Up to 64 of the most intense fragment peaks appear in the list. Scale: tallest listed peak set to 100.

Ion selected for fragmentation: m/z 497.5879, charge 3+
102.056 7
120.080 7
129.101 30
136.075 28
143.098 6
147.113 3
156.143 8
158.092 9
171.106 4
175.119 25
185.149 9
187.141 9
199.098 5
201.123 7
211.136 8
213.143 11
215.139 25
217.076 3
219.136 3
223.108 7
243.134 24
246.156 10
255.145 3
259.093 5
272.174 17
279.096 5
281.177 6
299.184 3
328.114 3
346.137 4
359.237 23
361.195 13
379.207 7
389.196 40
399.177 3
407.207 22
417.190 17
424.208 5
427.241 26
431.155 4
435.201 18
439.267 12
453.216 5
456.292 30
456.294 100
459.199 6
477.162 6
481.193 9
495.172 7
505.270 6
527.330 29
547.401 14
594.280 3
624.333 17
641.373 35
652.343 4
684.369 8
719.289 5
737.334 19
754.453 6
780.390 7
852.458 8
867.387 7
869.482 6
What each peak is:
175.119	y1+
246.156	y2+
359.237	y3+
456.294	y4+
527.330	y5+
641.373	y6+
754.453	y7+
869.482	y8+
243.134	b2+
158.092	y1-NH3+
439.267	y4-NH3+
852.458	y8-NH3+
719.289	b6-H2O+
215.139	a2+
259.093	int EE
279.096	int YD
495.172	int ESYD
102.056	immonium E
136.075	immonium Y
Top hit: LEESYDLNAPLAR (prob. 0.99)
Molecular formula: C65H103N17O23; Precursor error: +0.4 ppm; Neutral mass: 1489.742 Da

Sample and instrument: Proteolysis: trypsin.